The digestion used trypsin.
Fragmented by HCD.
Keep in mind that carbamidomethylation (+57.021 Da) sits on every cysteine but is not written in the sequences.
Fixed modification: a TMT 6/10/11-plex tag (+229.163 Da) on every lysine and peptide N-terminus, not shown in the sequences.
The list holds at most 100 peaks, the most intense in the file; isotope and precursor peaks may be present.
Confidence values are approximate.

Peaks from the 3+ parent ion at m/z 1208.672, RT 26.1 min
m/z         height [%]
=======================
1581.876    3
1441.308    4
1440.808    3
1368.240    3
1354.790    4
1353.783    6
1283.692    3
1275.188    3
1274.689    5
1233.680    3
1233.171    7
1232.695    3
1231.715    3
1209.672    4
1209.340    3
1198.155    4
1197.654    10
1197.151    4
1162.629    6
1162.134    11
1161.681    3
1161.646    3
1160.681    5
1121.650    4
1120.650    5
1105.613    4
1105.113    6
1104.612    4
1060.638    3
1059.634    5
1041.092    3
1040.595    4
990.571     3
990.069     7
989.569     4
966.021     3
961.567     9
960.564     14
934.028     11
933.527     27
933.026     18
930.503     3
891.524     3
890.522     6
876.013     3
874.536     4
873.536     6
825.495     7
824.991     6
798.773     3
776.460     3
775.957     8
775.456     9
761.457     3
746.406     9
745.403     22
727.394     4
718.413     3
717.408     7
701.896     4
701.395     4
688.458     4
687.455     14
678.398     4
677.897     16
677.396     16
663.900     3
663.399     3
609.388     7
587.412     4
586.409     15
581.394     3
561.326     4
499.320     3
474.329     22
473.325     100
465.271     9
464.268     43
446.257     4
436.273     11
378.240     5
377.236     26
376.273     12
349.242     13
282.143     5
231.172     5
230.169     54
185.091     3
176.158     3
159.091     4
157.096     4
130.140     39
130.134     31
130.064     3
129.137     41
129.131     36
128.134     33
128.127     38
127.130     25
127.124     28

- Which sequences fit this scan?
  {"FSPPSPPGKPVVTDITENAATVSWTLPK": "very strong, 99%"}

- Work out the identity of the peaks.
  376.273: y1+, 473.325: y2+, 586.409: y3+, 687.455: y4+, 873.536: y5+, 960.564: y6+, 1059.634: y7+, 1160.681: y8+, 1231.715: y9+, 377.236: b1+, 464.268: b2+, 561.326: b3+, 745.403: b5+, 1353.783: b9+, 677.396: b9++, 775.456: b11++, 824.991: b12++, 933.026: b14++, 989.569: b15++, 1104.612: b17++, 1197.151: b19++, 446.257: b2-H2O+, 727.394: b5-H2O+, 717.408: b10-NH3++, 1274.689: b21-NH3++, 349.242: a1+, 436.273: a2+, 157.096: int(SP-CO), 185.091: int(SP), 282.143: int(SPP), 609.388: int(PPGK), 159.091: immonium W, 230.169: whole tag, 127.124: tag reporter, 127.130: tag reporter, 128.127: tag reporter, 128.134: tag reporter, 129.131: tag reporter, 129.137: tag reporter, 130.134: tag reporter, 130.140: tag reporter, 231.172: whole tag iso1, 378.240: b1+ iso1, 465.271: b2+ iso1, 474.329: y2+ iso1, 587.412: y3+ iso1, 677.897: b9++ iso1, 678.398: b9++ iso2, 688.458: y4+ iso1, 746.406: b5+ iso1, 775.957: b11++ iso1, 776.460: b11++ iso2, 825.495: b12++ iso1, 874.536: y5+ iso1, 933.527: b14++ iso1, 934.028: b14++ iso2, 961.567: y6+ iso1, 990.069: b15++ iso1, 990.571: b15++ iso2, 1060.638: y7+ iso1, 1105.113: b17++ iso1, 1105.613: b17++ iso2, 1161.681: y8+ iso1, 1197.654: b19++ iso1, 1198.155: b19++ iso2, 1275.188: b21-NH3++ iso1, 1354.790: b9+ iso1

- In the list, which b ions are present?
  b1, b2, b3, b5, b9, b11, b12, b14, b15, b17 and b19.